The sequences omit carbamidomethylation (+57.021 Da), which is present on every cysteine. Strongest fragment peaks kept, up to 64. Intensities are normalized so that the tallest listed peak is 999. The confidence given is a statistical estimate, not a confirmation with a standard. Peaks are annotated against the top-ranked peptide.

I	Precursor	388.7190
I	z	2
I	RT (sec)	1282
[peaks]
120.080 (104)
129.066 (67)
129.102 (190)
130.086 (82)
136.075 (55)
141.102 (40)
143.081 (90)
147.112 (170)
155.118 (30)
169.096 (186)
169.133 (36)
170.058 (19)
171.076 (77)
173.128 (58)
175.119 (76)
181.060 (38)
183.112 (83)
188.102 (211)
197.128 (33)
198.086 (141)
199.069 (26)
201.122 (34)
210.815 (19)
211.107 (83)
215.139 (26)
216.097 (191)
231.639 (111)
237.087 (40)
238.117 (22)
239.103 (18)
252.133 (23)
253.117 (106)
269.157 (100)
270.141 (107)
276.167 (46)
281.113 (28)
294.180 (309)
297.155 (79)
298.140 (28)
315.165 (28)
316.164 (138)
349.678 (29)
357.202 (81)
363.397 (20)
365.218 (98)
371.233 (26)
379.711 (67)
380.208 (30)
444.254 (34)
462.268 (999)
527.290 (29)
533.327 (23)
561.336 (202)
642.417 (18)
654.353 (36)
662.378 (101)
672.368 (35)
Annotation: 147.11 = y(1) +K; 294.18 = y(2) +F; 365.22 = y(3) +A; 462.27 = y(4) +P; 231.64 = y(4)++; 561.34 = y(5) +V; 662.38 = y(6) +T; 216.10 = b(2) +NT; 315.17 = b(3) +V; 129.10 = y(1)-H2O; 130.09 = y(1)-NH3; 276.17 = y(2)-H2O; 198.09 = b(2)-H2O; 199.07 = b(2)-NH3; 297.16 = b(3)-H2O; 298.14 = b(3)-NH3; 188.10 = a(2); 379.71 = p-H2O++; 380.21 = p-NH3++; 141.10 = internal PA-CO; 169.10 = internal PA; 169.13 = internal VP-CO; 173.13 = internal TV-CO; 183.11 = internal TV-H2O; 197.13 = internal VP; 201.12 = internal TV; 316.16 = internal PAF; 120.08 = Imm-F
Rank 1: NTVPAFK
Estimated confidence: 99%
Modifications: none; Precursor error: +0.8 ppm; Share of listed intensity explained: 74%; Bonds covered: 6 of 6; Source protein: Probable peroxiredoxin prdx-3 (prdx-3, Q21824); Residues: 37-43; Precursor neutral mass: 775.423 Da

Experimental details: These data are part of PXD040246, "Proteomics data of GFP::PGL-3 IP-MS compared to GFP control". The sample originates from Caenorhabditis elegans. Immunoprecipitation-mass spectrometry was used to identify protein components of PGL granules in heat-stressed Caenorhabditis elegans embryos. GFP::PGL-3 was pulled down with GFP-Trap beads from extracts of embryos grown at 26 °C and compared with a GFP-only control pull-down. The sample was digested using trypsin. Acquisition: HCD on Orbitrap Exploris 480.